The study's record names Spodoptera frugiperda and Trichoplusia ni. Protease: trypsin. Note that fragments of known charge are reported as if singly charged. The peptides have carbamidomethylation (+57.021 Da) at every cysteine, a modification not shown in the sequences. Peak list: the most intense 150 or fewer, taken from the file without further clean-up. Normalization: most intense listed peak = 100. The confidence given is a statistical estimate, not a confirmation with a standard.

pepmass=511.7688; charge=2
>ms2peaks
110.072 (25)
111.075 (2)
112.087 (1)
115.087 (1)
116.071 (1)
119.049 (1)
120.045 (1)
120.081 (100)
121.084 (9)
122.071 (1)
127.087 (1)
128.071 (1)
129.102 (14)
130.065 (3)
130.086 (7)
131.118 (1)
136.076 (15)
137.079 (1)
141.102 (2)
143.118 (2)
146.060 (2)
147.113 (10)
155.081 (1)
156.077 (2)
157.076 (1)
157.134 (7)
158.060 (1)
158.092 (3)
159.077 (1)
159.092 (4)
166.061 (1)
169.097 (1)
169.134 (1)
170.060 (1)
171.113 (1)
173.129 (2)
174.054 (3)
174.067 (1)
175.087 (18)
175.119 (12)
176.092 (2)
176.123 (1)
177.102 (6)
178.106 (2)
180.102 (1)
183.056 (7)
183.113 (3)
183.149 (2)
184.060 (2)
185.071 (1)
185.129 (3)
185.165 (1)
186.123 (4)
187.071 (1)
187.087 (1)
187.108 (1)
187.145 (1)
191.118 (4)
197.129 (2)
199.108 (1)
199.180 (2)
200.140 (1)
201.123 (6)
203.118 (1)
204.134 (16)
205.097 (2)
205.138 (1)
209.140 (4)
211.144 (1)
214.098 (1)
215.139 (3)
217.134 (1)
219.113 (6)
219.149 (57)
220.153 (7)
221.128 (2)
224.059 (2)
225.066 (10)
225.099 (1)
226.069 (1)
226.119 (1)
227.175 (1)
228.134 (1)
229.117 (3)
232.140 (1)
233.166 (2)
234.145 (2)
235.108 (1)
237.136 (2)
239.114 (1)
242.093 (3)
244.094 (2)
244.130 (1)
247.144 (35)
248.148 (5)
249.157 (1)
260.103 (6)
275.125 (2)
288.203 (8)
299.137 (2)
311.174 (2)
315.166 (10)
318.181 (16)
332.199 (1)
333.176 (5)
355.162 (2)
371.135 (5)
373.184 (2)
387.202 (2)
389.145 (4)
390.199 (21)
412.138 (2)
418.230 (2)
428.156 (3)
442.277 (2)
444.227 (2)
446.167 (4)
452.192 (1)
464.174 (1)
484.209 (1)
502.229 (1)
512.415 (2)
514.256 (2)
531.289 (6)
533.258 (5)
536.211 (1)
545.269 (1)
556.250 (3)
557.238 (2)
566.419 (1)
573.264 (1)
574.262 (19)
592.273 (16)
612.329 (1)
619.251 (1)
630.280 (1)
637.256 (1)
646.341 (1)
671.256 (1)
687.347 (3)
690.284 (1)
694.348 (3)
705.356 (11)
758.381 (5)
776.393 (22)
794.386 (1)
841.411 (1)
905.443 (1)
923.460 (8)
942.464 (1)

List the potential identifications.
VFALW[+15.9949]GEGK (prob. 0.90)

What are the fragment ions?
ion	m/z
immonium F	120.08
immonium F M+1	121.08
y1-H2O	129.10
y1-NH3	130.09
y1	147.11
int AL-CO	157.13
int GE-CO	159.08
immonium W	159.09
int AL	185.13
y2-H2O	186.12
int GE	187.07
y4-NH3^2+	187.09
y2-NH3	187.11
int FA-CO	191.12
y2	204.13
y2 M+1	205.14
int FA	219.11
a2	219.15
a2 M+1	220.15
int GEG	244.09
b2	247.14
b2 M+1	248.15
int W[+15.9949]G	260.10
y3-H2O	315.17
b3	318.18
int FAL	332.20
y3	333.18
int W[+15.9949]GE-H2O	371.14
int LW[+15.9949]G	373.18
int ALW[+15.9949]	387.20
int W[+15.9949]GE	389.15
y4	390.20
int ALW[+15.9949]G	444.23
int W[+15.9949]GEG	446.17
int LW[+15.9949]GE	502.23
y5-H2O	574.26
y5	592.27
y6-H2O	687.35
y6	705.36
y7-H2O	758.38
y7	776.39
y8	923.46

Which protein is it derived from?
Synaptic vesicle membrane protein VAT-1 homolog-like isoform X1 (LOC118265748, A0A9R0EHE4, Spodoptera frugiperda), residues 347 to 355 (not unique: other genes encoding it, 1).